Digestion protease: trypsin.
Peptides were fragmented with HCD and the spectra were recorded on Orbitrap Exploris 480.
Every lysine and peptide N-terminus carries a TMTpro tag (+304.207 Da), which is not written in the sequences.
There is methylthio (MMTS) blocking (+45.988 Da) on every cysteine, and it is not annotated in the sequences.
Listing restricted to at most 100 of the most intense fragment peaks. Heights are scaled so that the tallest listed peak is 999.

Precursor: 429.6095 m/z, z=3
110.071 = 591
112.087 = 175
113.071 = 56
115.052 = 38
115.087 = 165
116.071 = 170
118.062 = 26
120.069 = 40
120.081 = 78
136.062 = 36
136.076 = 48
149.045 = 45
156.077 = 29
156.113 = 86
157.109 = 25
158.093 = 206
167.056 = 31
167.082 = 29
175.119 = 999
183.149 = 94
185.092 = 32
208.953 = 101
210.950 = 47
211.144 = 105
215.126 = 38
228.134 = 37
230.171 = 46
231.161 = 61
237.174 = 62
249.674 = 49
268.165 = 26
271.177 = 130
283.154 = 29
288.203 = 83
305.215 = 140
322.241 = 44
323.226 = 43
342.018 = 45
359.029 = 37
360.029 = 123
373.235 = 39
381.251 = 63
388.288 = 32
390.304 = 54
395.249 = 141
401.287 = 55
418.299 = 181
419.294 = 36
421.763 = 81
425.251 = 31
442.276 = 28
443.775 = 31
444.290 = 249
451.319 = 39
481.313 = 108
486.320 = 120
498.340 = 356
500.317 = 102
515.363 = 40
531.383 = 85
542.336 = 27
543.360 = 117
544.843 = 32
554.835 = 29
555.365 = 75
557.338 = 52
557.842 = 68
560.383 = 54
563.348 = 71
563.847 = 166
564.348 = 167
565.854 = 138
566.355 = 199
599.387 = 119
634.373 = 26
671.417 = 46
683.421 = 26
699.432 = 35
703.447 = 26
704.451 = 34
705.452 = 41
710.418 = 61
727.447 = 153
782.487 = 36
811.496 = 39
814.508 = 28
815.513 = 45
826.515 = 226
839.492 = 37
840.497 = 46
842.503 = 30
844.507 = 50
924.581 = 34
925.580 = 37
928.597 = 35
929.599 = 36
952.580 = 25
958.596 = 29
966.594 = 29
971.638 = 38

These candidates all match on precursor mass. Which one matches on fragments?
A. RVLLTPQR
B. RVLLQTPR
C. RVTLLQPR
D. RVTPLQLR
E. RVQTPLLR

Selected: E, RVQTPLLR.

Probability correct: 99%
Interpreted peaks: 112.09: immonium R-NH3; 157.11: y1-H2O; 158.09: y1-NH3; 175.12: y1; 231.16: b1++; 249.67: y4++; 271.18: y2-NH3; 288.20: y2; 305.22: whole tag; 395.25: b4++; 401.29: y3; 443.78: b5++; 481.31: y4-NH3; 498.34: y4; 500.32: b6++; 543.36: b2-NH3; 560.38: b2; 599.39: y5; 671.42: b3-NH3; 710.42: y6-NH3; 727.45: y6; 826.52: y7